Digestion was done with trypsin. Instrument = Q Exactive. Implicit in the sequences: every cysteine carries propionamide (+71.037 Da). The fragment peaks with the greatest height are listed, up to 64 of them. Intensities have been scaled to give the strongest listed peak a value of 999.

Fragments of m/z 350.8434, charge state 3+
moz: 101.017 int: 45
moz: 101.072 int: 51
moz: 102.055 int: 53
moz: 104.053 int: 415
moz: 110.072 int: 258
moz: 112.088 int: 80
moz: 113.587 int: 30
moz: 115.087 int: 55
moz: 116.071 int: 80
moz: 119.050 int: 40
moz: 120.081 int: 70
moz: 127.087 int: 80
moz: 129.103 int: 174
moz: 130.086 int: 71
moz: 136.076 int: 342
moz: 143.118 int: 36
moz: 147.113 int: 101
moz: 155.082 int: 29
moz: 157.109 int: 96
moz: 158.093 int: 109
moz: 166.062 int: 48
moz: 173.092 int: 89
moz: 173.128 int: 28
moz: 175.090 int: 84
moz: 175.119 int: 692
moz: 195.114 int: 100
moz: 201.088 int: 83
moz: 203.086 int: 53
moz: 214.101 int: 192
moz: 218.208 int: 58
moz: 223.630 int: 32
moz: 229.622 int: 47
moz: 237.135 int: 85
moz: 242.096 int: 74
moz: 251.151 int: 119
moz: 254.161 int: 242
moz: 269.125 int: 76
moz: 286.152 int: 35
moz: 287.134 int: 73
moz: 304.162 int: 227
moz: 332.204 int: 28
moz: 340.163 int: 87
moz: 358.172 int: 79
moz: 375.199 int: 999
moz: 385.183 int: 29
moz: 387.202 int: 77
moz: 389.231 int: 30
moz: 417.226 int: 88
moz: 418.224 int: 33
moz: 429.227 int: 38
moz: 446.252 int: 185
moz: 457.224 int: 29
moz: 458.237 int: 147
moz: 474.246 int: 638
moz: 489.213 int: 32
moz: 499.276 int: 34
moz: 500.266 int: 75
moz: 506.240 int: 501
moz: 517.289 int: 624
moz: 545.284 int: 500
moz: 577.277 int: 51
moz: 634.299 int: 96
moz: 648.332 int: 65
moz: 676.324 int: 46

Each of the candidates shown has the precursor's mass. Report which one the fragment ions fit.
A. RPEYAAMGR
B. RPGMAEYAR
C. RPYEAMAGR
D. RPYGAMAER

Answer: D (RPYGAMAER). b and y ion matches: 2 for A, 2 for B, 4 for C and 11 for D.

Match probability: 0.99
Ion assignments: 102.055 -> Imm-E | 104.053 -> Imm-M | 112.088 -> Imm-R-17 | 136.076 -> Imm-Y | 157.109 -> y1-18 | 158.093 -> y1-17 | 173.092 -> AE-28 internal | 175.090 -> AM-28 internal | 175.119 -> y1 | 201.088 -> AE internal | 203.086 -> AM internal | 237.135 -> b2-17 | 254.161 -> b2 | 286.152 -> y2-18 | 287.134 -> y2-17 | 304.162 -> y2 | 358.172 -> y3-17 | 375.199 -> y3 | 389.231 -> a3 | 417.226 -> b3 | 446.252 -> a4 | 457.224 -> b4-17 | 474.246 -> b4 | 489.213 -> y4-17 | 506.240 -> y4 | 517.289 -> a5 | 545.284 -> b5 | 577.277 -> y5 | 634.299 -> y6 | 648.332 -> a6 | 676.324 -> b6